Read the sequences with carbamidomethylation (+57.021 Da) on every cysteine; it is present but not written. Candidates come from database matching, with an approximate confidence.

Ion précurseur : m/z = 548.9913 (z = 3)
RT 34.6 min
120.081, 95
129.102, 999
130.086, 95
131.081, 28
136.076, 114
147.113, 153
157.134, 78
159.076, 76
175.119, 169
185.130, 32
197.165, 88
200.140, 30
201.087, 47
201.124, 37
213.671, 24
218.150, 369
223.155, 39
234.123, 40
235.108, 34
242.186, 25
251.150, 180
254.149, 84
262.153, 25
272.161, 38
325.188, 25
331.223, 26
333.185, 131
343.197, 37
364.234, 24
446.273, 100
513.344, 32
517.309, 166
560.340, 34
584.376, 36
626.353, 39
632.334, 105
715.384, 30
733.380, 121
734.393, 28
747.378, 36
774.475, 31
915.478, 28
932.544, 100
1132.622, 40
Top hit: KLSAIAESATLKVDAK - 99%
Molecular formula: C72H129N19O24 | Precursor mass error: +3.8 ppm | Intensity explained: 50% | Backbone bonds with an ion: 8 of 15 | Observed mass: 1643.952 Da | Order not shown by the fragments: K1-L2, S3-I5, S8-A9, T10-L11, K12-D14
Identified fragments:
120.081, 95 "?"
129.102, 999 "y1-H2O"
130.086, 95 "y1-NH3"
131.081, 28 "?"
136.076, 114 "?"
147.113, 153 "y1"
157.134, 78 "?"
159.076, 76 "?"
175.119, 169 "?"
185.130, 32 "?"
197.165, 88 "?"
200.140, 30 "y2-H2O"
201.087, 47 "?"
201.124, 37 "y2-NH3"
213.671, 24 "?"
218.150, 369 "y2"
223.155, 39 "?"
234.123, 40 "?"
235.108, 34 "?"
242.186, 25 "b2"
251.150, 180 "?"
254.149, 84 "?"
262.153, 25 "?"
272.161, 38 "y5-NH3 2+"
325.188, 25 "?"
331.223, 26 "?"
333.185, 131 "?"
343.197, 37 "int. KVD"
364.234, 24 "?"
446.273, 100 "?"
513.344, 32 "b5"
517.309, 166 "?"
560.340, 34 "y5"
584.376, 36 "b6"
626.353, 39 "?"
632.334, 105 "?"
715.384, 30 "?"
733.380, 121 "?"
734.393, 28 "?"
747.378, 36 "?"
774.475, 31 "y7"
915.478, 28 "?"
932.544, 100 "y9"
1132.622, 40 "y11"

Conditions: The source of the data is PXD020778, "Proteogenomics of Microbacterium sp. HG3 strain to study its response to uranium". Material from Microbacterium sp. was analysed. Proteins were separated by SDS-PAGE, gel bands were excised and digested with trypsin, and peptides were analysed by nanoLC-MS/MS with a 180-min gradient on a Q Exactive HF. Experimental condition: strain: HG3. The digestion used trypsin. Instrument: Q Exactive HF.